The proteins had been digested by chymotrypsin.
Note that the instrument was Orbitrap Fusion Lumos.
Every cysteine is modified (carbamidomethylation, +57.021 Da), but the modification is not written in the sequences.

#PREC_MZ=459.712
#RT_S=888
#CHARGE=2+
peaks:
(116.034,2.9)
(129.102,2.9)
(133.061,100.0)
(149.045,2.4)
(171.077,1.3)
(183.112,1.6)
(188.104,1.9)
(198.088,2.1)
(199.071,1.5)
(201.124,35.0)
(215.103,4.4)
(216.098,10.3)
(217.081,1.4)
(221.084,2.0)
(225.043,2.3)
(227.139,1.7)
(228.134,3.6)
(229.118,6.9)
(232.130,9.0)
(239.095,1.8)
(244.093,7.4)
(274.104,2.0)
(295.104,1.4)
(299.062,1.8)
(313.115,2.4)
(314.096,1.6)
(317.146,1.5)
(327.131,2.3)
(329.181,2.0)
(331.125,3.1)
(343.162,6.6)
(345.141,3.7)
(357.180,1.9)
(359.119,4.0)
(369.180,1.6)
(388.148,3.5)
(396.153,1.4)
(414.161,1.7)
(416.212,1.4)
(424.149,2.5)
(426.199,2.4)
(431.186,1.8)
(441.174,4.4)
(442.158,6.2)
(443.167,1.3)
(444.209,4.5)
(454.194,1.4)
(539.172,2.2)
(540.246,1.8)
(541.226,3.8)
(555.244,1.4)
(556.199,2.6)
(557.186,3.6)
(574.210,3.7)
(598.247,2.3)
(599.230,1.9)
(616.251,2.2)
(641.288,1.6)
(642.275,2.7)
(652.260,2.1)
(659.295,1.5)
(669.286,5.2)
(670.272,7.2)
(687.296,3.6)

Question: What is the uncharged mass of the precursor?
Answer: The calculation (m/z − 1.00728) × 2 returns 917.409 Da.

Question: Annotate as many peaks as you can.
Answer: 133.061 = y1+, 232.130 = y2+, 229.118 = b2+, 343.162 = b3+, 444.209 = b4+, 687.296 = b7+, 116.034 = y1-NH3+, 215.103 = y2-NH3+, 426.199 = b4-H2O+, 541.226 = b5-H2O+, 598.247 = b6-H2O+, 599.230 = b6-NH3+, 669.286 = b7-H2O+, 670.272 = b7-NH3+, 201.124 = a2+, 416.212 = a4+, 188.104 = NT-CO internal, 198.088 = NT-H2O internal, 199.071 = TD-H2O internal, 216.098 = NT internal, 217.081 = TD internal, 228.134 = IN internal, 244.093 = DGA internal, 274.104 = TDG internal, 313.115 = NTD-H2O internal, 329.181 = INT internal, 331.125 = NTD internal, 345.141 = TDGA internal, 388.148 = NTDG internal

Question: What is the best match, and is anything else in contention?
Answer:
- DINTDGAVN: 0.99

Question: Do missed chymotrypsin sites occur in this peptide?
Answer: No site was missed.

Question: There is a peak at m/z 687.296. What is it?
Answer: The ion b7+ gives the peak at m/z 687.296; it corresponds to the first 7 residues (DINTDGA), charge 1+.

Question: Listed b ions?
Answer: b2, b3, b4 and b7.